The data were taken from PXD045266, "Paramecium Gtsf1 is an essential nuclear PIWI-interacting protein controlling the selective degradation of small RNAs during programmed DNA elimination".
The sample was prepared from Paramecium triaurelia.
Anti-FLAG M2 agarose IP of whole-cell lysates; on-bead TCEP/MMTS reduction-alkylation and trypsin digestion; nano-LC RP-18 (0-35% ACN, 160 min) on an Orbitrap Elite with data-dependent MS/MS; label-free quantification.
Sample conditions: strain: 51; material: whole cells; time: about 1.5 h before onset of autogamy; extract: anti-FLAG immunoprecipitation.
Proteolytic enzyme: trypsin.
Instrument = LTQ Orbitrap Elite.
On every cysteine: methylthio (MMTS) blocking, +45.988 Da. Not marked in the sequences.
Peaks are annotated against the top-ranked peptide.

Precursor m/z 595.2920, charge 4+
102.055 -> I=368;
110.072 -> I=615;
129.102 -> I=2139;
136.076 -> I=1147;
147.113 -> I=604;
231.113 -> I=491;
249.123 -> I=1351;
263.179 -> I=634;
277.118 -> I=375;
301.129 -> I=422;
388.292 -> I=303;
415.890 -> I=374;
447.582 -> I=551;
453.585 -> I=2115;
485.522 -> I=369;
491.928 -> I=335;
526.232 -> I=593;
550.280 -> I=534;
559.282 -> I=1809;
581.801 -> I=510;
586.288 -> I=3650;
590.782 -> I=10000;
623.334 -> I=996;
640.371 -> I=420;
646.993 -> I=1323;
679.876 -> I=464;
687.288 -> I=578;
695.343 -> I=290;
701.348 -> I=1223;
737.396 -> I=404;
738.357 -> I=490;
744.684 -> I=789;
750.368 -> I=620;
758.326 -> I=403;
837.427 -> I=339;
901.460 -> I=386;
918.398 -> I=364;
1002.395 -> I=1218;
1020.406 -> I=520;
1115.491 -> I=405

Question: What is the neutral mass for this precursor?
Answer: 2377.139 Da, where the mass equals 4 times (m/z − 1.00728).

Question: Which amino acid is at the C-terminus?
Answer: K = lysine.

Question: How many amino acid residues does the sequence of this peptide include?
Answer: Peptide length = 19 residues.

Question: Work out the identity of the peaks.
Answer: 147.113 [y1] | 388.292 [y3] | 263.179 [y4²⁺] | 559.282 [y9²⁺] | 623.334 [y10²⁺] | 415.890 [y10³⁺] | 679.876 [y11²⁺] | 453.585 [y11³⁺] | 737.396 [y12²⁺] | 491.928 [y12³⁺] | 837.427 [y14²⁺] | 901.460 [y15²⁺] | 646.993 [y16³⁺] | 701.348 [y17³⁺] | 750.368 [y18³⁺] | 277.118 [b2] | 1020.406 [b8] | 744.684 [b18³⁺] | 129.102 [y1-H2O] | 550.280 [y9-H2O²⁺] | 687.288 [b5-H2O] | 758.326 [b6-H2O] | 1002.395 [b8-H2O] | 918.398 [b15-H2O²⁺] | 102.055 [a1] | 249.123 [a2] | 590.782 [precursor-H2O⁴⁺] | 301.129 [int YH] | 110.072 [imm(H)] | 136.076 [imm(Y)]

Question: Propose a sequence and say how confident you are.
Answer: EFYHQAEDLKGQEYDHLKK - secure

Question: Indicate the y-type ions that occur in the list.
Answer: y1, y3, y4, y9, y10, y11, y12, y14, y15, y16, y17 and y18.

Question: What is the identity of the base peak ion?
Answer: The peak at m/z 590.782 is the ion precursor-H2O⁴⁺, which here means the whole peptide after loss of water.

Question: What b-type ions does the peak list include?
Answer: b2, b8 and b18.

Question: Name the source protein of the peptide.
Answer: J domain-containing protein (POCTA_138.1.T1020132, A0A8S1WTH6, Paramecium octaurelia), residues 115 to 133.